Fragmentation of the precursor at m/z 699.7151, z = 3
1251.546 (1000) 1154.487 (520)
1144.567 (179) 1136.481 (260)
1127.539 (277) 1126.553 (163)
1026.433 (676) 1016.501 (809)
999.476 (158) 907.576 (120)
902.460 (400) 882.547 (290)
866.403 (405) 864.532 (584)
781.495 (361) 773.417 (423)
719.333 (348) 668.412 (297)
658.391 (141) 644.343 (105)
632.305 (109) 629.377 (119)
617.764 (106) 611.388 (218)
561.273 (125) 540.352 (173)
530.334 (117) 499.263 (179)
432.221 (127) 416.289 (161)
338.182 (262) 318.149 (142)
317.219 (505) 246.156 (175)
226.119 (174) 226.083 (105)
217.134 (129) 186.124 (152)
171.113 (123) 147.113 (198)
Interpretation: VAAK[Carbamidomethyl]LAGLTAQNEDQNVGIK (70%)
Observed mass: 2096.123 Da
Fragment ions:
147.113  y_1
171.113  b_2
317.219  y_3
416.289  y_4
530.334  y_5
540.352  b_5
611.388  b_6
658.391  y_6
668.412  b_7
773.417  y_7
781.495  b_8
864.532  b_9-H2O
882.547  b_9
902.460  y_8
999.476  y_9-NH3
1016.501  y_9
1126.553  y_10-H2O
1127.539  y_10-NH3
1144.567  y_10

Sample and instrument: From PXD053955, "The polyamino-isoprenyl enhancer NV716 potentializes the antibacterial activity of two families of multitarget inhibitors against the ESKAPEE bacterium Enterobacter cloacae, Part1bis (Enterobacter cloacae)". This one is from Enterobacter cloacae. Experimental condition: strain: ATCC 23355; material: cell lysate; extract: streptavidin enrichment of click-labelled proteins. Protease used: trypsin. MS/MS acquired on Q Exactive Plus. These are deconvoluted peaks, so an ion of higher charge, the precursor included, can appear at its 1+ m/z.